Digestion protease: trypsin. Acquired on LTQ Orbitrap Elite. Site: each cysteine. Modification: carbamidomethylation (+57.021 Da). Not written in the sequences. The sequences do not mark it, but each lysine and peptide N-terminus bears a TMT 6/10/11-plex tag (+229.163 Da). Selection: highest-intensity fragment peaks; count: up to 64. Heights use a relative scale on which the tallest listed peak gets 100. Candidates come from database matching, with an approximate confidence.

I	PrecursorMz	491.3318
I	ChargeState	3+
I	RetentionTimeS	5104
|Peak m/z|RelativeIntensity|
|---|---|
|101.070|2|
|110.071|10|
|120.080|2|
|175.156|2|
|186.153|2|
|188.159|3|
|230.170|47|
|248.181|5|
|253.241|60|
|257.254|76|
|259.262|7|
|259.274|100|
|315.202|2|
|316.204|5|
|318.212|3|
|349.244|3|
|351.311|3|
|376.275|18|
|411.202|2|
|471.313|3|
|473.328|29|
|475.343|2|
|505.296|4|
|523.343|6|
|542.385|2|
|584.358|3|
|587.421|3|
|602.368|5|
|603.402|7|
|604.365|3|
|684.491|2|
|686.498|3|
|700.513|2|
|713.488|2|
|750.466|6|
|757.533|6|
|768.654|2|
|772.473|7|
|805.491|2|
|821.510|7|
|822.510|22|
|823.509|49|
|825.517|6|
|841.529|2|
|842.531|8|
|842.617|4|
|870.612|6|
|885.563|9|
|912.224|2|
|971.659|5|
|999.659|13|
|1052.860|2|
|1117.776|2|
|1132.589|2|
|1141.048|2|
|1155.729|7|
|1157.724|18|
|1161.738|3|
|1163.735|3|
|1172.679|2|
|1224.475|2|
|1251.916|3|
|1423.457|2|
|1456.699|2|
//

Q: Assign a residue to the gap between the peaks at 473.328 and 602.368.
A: The difference is 129.040, which corresponds to glutamate (E), residue mass 129.043.

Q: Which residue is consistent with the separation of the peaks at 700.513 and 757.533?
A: The match is glycine (G): gap 57.020, residue mass 57.021.

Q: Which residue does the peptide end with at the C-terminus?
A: Lysine [K].

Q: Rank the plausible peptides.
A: KLGLEPK, secure

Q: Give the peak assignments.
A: {"230.170": "intact tag", "376.275": "y1", "473.328": "y2", "584.358": "y3-H2O", "587.421": "b1", "602.368": "y3", "700.513": "b2", "757.533": "b3", "772.473": "y5", "842.617": "a4", "870.612": "b4", "885.563": "y6", "971.659": "a5", "999.659": "b5"}

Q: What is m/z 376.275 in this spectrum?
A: You are looking at y1 at m/z 376.275, which corresponds to the last residue (K), charge 1+.

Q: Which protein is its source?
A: 3-hydroxyisobutyrate dehydrogenase (MGAL_10B085375, A0A8B6EHW7), residues 236 to 242.

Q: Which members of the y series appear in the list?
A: y1, y2, y3, y5 and y6.